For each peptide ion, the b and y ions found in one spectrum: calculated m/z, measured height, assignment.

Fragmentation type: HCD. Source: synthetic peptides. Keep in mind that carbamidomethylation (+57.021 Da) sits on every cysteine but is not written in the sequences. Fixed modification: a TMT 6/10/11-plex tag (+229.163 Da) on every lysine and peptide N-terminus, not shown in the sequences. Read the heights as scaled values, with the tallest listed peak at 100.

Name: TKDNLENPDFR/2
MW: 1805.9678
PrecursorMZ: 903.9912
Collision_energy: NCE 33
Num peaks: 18
175.119 10 y1
322.187 100 y2
534.267 9 y4
637.361 10 b7^2
648.310 12 y5
685.888 2 b8^2
688.476 2 b2
743.401 19 b9^2
777.353 2 y6
803.503 21 b3
816.935 2 b10^2
917.546 5 b4
1004.480 23 y8
1030.630 3 b5
1119.506 3 y9
1159.672 15 b6
1273.715 16 b7
1485.795 35 b9

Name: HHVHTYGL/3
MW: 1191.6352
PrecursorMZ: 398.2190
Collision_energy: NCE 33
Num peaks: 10
132.102 67 y1
189.123 41 y2
252.648 12 b2^2
302.182 11 b3^2
367.229 44 b1
370.711 71 b4^2
421.235 18 b5^2
504.288 95 b2
531.278 25 b7^2
603.356 100 b3

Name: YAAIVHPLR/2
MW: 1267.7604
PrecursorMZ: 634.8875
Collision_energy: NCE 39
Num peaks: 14
175.119 100 y1
385.256 33 y3
393.234 34 b1
442.763 21 b6^2
464.271 32 b2
522.315 12 y4
535.308 50 b3
621.383 15 y5
648.392 81 b4
734.467 10 y6
747.460 78 b5
805.504 11 y7
876.541 25 y8
884.519 17 b6

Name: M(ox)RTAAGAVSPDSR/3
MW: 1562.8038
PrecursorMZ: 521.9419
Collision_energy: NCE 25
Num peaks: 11
175.119 1 y1
262.151 73 y2
267.157 1 b2^2
452.747 1 b7^2
474.231 1 y4
502.281 2 b8^2
545.797 4 b9^2
561.263 2 y5
651.837 100 b11^2
695.353 1 b12^2
788.390 1 y8

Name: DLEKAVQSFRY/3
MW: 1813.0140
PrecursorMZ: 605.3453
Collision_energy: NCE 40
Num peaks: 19
182.081 13 y1
338.182 10 y2
345.197 90 b1
458.281 26 b2
472.794 62 b4^2
485.251 9 y3
508.313 100 b5^2
557.847 84 b6^2
572.283 17 y4
587.324 39 b3
614.356 21 y8^2
621.877 71 b7^2
665.393 39 b8^2
678.877 8 y9^2
700.341 14 y5
735.419 25 y10^2
738.927 24 b9^2
799.410 13 y6
870.447 13 y7

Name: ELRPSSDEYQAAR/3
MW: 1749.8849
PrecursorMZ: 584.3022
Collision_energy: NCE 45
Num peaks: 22
159.100 2 y3^2
175.119 100 y1
246.156 12 y2
314.703 11 b3^2
317.193 12 y3
359.213 52 b1
445.252 15 y4
472.297 33 b2
507.775 76 b7^2
572.296 56 b8^2
608.315 28 y5
653.827 13 b9^2
696.847 10 y12^2
717.857 9 b10^2
737.358 34 y6
852.385 10 y7
939.417 10 y8
1014.542 8 b7
1026.449 17 y9
1123.501 35 y10
1143.584 9 b8
1279.603 3 y11

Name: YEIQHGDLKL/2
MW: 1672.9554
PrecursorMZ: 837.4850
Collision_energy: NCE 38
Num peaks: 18
393.234 33 b1
489.360 32 y2
522.276 100 b2
602.444 79 y3
635.360 57 b3
641.372 7 y9^2
717.471 9 y4
763.419 63 b4
771.938 22 b9^2
774.492 61 y5
900.478 24 b5
911.551 47 y6
957.499 6 b6
1039.610 13 y7
1072.526 47 b7
1152.694 9 y8
1185.610 11 b8
1281.736 10 y9

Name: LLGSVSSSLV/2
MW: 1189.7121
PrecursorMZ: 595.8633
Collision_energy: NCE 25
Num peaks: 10
118.086 7 y1
231.170 44 y2
318.202 5 y3
405.234 5 y4
600.392 16 b4
699.460 76 b5
786.492 31 b6
873.524 24 b7
960.556 100 b8
1073.640 13 b9

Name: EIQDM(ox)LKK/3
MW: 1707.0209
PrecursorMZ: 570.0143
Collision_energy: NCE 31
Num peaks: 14
359.213 20 b1
367.270 6 y2^2
376.276 18 y1
423.812 10 y3^2
472.297 10 b2
497.330 97 y4^2
554.844 3 y5^2
600.355 7 b3
618.873 9 y6^2
666.883 8 b7^2
675.415 20 y7^2
715.382 100 b4
733.534 5 y2
1332.760 3 b7

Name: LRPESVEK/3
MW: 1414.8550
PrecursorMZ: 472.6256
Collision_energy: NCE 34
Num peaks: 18
250.181 25 b2^2
302.697 2 y3^2
343.254 12 b1
363.229 34 b4^2
376.276 74 y1
406.745 11 b5^2
456.279 7 b6^2
459.261 7 y6^2
499.355 5 b2
505.318 100 y2
520.801 20 b7^2
537.311 4 y7^2
604.387 25 y3
691.419 27 y4
820.461 4 y5
911.551 2 b6
917.514 11 y6
1040.594 4 b7

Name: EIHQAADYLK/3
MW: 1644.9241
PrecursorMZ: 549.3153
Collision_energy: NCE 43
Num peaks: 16
305.182 29 b3^2
359.213 80 b1
369.211 62 b4^2
376.276 66 y1
404.729 18 b5^2
440.248 4 b6^2
472.297 100 b2
489.360 37 y2
497.761 12 b7^2
609.356 74 b3
652.423 31 y3
737.414 4 b4
767.450 15 y4
838.487 14 y5
909.524 8 y6
994.516 2 b7

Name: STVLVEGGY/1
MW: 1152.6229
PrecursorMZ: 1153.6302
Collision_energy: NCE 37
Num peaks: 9
182.081 2 y1
317.202 19 b1
418.250 57 b2
517.318 95 b3
630.402 100 b4
729.471 23 b5
858.513 10 b6
915.535 2 b7
972.556 2 b8

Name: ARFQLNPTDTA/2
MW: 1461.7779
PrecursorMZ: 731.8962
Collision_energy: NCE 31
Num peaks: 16
191.103 3 y2
301.207 2 b1
423.263 2 b5^2
457.308 1 b2
480.285 17 b6^2
504.230 12 y5
528.811 7 b7^2
579.335 11 b8^2
604.377 1 b3
618.273 1 y6
636.849 100 b9^2
687.372 16 b10^2
845.519 4 b5
959.562 23 b6
1157.663 2 b8
1272.690 4 b9

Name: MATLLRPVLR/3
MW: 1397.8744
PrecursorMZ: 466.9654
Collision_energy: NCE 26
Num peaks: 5
175.119 100 y1
458.286 100 b6^2
484.324 100 y4
556.347 50 b8^2
612.889 100 b9^2